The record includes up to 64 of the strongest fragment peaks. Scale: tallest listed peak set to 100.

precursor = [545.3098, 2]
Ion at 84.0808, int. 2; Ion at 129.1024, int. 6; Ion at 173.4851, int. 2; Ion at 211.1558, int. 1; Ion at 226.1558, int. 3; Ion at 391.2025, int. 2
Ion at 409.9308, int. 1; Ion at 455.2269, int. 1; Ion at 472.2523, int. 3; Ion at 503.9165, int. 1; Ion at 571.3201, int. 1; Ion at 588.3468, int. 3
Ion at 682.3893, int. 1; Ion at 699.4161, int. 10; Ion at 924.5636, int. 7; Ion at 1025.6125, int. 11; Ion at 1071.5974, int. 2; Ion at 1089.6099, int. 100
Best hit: RVSEVKPKM(+15.99), firm, 99%
Mods: oxidation on M9 | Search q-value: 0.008 | Source protein: DNA replication licensing factor MCM7 (MCM7, P33993) | Residues: 169-177 | Organism: Homo sapiens | Observed mass: 1088.605 Da
Ions assigned: 1089.6099 [parent]; 699.4161 [b6]; 924.5636 [b8]; 472.2523 [b4]; 84.0808 [imm K-NH3]; 391.2025 [y3]; 682.3893 [b6-NH3]; 571.3201 [b5]; 455.2269 [b4-NH3]

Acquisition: The sample comes from Homo sapiens. The samples were not digested with a protease. What were the spectra measured on? Orbitrap Fusion.